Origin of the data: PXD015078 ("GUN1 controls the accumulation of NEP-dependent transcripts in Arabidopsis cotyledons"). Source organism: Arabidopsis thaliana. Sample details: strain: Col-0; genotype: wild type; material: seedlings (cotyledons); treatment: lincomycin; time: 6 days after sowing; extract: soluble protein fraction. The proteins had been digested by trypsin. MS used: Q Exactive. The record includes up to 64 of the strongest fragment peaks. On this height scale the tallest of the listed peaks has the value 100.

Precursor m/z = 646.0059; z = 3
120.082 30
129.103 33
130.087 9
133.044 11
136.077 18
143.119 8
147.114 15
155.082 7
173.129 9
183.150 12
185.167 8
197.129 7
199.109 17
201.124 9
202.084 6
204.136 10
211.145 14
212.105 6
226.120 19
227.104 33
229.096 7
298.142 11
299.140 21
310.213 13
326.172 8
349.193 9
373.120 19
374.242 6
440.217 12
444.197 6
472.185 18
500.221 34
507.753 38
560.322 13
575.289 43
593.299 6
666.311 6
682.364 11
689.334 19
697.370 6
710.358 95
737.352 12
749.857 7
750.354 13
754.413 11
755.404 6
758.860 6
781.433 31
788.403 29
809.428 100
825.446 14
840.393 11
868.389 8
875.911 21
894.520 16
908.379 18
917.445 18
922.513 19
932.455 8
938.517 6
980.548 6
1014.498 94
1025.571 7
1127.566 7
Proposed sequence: M[Oxidation]VD[Dehydrated]GVPLVIPEVNPEAMK
Probability: 0.85
Modified residues: oxidation on M1 and dehydration on D3 | Precursor error: +5.8 ppm | Share of listed intensity explained: 65% | Backbone bonds with an ion: 10 of 17 | Observed mass: 1934.996 Da | Residues the ladder does not order: M1-V5, P6-L7, P14-E15, A16-M17
What each peak is:
809.428  b8
710.358  b7
1014.498  y9
575.289  y5
507.753  y9 2+
500.221  b5
129.103  y1-H2O
227.104  int PE
781.433  a8
788.403  y7
689.334  y6
922.513  b9
917.445  y8
199.109  int PE-CO
894.520  a9
147.114  y1
211.145  int PL
310.213  int VPL
183.150  int PL-CO
440.217  int PEVN
682.364  a7
298.142  int PEA
130.087  y1-NH3
349.193  y3
326.172  int PEV
197.129  int VP
212.105  int NP
666.311  int PEVNPE